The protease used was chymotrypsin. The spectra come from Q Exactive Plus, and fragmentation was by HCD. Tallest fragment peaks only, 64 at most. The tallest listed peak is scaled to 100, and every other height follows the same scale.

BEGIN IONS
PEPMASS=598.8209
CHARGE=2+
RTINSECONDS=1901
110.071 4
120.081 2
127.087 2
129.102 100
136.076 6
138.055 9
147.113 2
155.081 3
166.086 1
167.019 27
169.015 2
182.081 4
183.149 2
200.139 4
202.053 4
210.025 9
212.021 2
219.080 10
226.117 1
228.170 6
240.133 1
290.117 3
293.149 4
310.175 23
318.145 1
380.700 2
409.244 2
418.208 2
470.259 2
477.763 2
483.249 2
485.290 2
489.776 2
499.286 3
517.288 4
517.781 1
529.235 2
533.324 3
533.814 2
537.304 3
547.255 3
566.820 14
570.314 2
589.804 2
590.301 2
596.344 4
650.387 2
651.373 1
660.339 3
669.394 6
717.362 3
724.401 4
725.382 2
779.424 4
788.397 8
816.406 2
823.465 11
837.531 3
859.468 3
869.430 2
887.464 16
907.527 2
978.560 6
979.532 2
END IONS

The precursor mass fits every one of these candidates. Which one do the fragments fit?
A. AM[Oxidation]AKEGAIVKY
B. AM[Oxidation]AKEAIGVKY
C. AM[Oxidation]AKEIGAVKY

C.

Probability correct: 0.99
Ion assignments:
ion	m/z
y2	310.175
b9	887.464
parent-CH4SO 2+	566.820
b9-CH4SO	823.465
b2	219.080
b8	788.397
immonium Y	136.076
y9	978.560
b8-CH4SO	724.401
y2-NH3	293.149
y7	779.424
y1	182.081
b6-CH4SO	596.344
y5	537.304
b6	660.339
b5	547.255
b3	290.117
b7	717.362
a9	859.468
b2-CH4SO	155.081
y6	650.387
y3	409.244
y8	907.527
parent-NH3 2+	590.301
b5-H2O	529.235
b4	418.208
b3-CH4SO	226.117